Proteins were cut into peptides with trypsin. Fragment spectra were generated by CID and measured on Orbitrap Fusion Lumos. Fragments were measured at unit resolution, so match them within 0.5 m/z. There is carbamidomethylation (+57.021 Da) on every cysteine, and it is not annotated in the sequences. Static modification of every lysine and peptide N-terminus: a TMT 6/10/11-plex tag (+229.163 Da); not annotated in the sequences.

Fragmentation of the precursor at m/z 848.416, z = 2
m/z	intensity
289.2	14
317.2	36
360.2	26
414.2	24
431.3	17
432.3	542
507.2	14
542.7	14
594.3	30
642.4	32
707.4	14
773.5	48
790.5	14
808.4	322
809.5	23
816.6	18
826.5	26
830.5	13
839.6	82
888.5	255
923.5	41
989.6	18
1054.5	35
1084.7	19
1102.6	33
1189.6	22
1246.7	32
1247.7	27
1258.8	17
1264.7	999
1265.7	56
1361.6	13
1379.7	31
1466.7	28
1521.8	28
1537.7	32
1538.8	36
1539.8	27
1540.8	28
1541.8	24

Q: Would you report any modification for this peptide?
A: No reportable modification.

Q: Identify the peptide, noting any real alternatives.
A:
#1 SDPLMDTLSSMNR, probability 0.99

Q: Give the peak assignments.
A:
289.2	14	none
317.2	36	b1
360.2	26	none
414.2	24	b2-H2O
431.3	17	none
432.3	542	b2
507.2	14	y4
542.7	14	none
594.3	30	y5
642.4	32	b4
707.4	14	y6
773.5	48	b5
790.5	14	none
808.4	322	y7
809.5	23	y7 13C
816.6	18	none
826.5	26	none
830.5	13	none
839.6	82	parent-H2O++
888.5	255	b6
923.5	41	y8
989.6	18	b7
1054.5	35	y9
1084.7	19	none
1102.6	33	b8
1189.6	22	b9
1246.7	32	y11-H2O
1247.7	27	none
1258.8	17	b10-H2O
1264.7	999	y11
1265.7	56	y11 13C
1361.6	13	y12-H2O
1379.7	31	none
1466.7	28	none
1521.8	28	b12
1537.7	32	none
1538.8	36	none
1539.8	27	none
1540.8	28	none
1541.8	24	none

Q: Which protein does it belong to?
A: Putative E3 ubiquitin-protein ligase UBR7 (UBR7, Q8N806), residues 354 to 366.

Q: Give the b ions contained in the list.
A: b1, b2, b4, b5, b6, b7, b8, b9 and b12.